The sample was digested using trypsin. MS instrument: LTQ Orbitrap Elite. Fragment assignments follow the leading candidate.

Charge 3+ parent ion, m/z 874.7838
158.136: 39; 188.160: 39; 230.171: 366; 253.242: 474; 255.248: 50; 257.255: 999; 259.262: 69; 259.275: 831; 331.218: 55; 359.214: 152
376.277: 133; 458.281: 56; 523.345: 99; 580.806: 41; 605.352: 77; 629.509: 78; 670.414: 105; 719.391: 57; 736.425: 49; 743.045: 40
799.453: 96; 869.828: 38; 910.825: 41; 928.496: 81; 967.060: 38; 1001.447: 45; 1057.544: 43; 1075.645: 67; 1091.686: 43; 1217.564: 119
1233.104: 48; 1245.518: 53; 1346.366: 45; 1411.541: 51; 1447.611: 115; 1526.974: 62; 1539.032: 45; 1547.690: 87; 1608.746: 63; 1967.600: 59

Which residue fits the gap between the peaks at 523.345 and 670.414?
The residue matching the gap of 147.069 is phenylalanine (F), residue mass 147.068.

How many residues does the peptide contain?
It contains 15 residues.

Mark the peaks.
m/z 230.17: tag ion
m/z 331.22: a(1)
m/z 359.21: b(1)
m/z 376.28: y(1)
m/z 458.28: b(2)
m/z 523.35: y(2)
m/z 605.35: b(3)
m/z 670.41: y(3)
m/z 719.39: b(4)
m/z 799.45: y(4)
m/z 928.50: y(5)
m/z 1057.54: y(6)
m/z 1217.56: y(7)
m/z 1447.61: y(9)

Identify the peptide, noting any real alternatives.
{"[TMT6plex]-EVFNK[TMT6plex]VDDC[Carbamidomethyl]EEEFFK[TMT6plex]": 0.99}

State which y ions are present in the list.
y1, y2, y3, y4, y5, y6, y7 and y9.

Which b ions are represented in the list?
b1, b2, b3 and b4.

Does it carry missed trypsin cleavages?
1 found, after K5.